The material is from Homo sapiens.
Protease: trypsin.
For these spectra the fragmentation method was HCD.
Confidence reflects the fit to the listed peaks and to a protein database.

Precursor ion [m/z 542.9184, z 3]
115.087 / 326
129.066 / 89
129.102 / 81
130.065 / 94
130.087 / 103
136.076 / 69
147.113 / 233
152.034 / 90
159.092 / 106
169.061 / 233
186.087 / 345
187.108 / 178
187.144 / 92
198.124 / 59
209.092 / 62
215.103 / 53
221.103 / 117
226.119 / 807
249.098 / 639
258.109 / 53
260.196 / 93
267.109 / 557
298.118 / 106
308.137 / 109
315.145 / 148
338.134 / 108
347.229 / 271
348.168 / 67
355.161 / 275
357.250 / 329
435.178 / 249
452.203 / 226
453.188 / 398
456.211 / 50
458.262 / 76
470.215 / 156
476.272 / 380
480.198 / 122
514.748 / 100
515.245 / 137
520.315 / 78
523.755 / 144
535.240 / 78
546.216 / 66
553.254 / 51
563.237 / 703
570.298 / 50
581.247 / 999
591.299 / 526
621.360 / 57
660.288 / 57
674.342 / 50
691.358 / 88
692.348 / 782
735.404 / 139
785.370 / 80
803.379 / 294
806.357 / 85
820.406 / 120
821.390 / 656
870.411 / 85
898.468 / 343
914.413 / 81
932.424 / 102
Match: EHWQPQETN(+0.98)ESLK
Conf.: 0.99
Modified residues: deamidation on N9 | Calculated monoisotopic mass: 1625.7322 Da | Matched intensity: 70% | Bonds covered: 10 of 12 | Protein: Ribitol-5-phosphate xylosyltransferase 1 (RXYLT1, Q9Y2B1) | Species: Homo sapiens | Precursor neutral mass: 1625.733 Da | Residues the ladder does not order: E1-H2, P5-Q6
Ion assignments: y1 = 147.113, y2 = 260.196, y3 = 347.229, y4 = 476.272, y5 = 591.299, y6 = 692.348, y7 = 821.390, y9(2+) = 523.755, b2 = 267.109, b3 = 453.188, b4 = 581.247, b6 = 806.357, y1-H2O = 129.102, y1-NH3 = 130.087, y4-H2O = 458.262, y6-H2O = 674.342, y7-H2O = 803.379, y8-NH3 = 932.424, y9-H2O(2+) = 514.748, y9-NH3(2+) = 515.245, b2-H2O = 249.098, b3-H2O = 435.178, b4-H2O = 563.237, b5-H2O = 660.288, a4 = 553.254, int. QP-CO = 198.124, int. QP = 226.119, int. QE = 258.109, int. WQ = 315.145, int. PQE = 355.161, int. HWQ = 452.203, int. PQET = 456.211, imm W = 159.092